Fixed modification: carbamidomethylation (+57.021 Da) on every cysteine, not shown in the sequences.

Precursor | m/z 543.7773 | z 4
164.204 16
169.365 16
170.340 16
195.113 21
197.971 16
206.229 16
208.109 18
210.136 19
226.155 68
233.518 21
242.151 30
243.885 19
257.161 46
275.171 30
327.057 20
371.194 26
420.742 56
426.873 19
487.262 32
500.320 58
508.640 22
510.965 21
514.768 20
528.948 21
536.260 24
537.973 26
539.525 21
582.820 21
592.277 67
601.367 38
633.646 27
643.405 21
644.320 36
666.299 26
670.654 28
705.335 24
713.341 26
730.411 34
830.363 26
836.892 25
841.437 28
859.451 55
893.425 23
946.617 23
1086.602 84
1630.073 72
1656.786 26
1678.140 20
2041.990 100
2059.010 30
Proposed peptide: IQEKREDGDNKEETPKQK
Est. probability: 99%
Molecular formula: C89H150N28O35
Mass error: -0.8 ppm
Cleavages seen: 9 of 17
Neutral mass: 2171.080 Da
Cleavage: one end was not made by the enzyme
Order not shown by the fragments: K4-D9, N10-K11, P15-K16, Q17-K18
Annotation: y2 = 275.17 | y4 = 500.32 | y5 = 601.37 | y6 = 730.41 | y7 = 859.45 | y16+++ = 644.32 | y17 = 2059.01 | b2 = 242.15 | b3 = 371.19 | b9++ = 536.26 | b14++ = 836.89 | y2-H2O = 257.16 | y7-H2O = 841.44 | y14-NH3 = 1656.79 | y17-NH3 = 2041.99 | b12-NH3++ = 713.34 | prec-NH3++++ = 539.53

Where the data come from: Sample origin: Caenorhabditis elegans. Meiotic nuclei isolated from young adults; anti-HA immunoprecipitation of SYP-4::HA, SDS-PAGE, in-gel trypsin or chymotrypsin digestion; nanoLC C18 (HSS T3) coupled to Orbitrap Fusion Lumos, positive mode, data-dependent MS/MS; Mascot search with phospho (STY). Conditions of this sample: strain: syp-4::ha(ie29); gfp::cosa-1(meIs8); genotype: HA-tagged SYP-4, GFP-tagged COSA-1; material: meiotic nuclei from germline; time: young adult (48 hours after L1); medium: peptone-enriched nematode growth medium with E. coli OP50; treatment: bait: anti-HA antibody (SYP-4::HA); extract: anti-HA immunoprecipitation, in-gel digestion. Peptides were generated by digestion with chymotrypsin.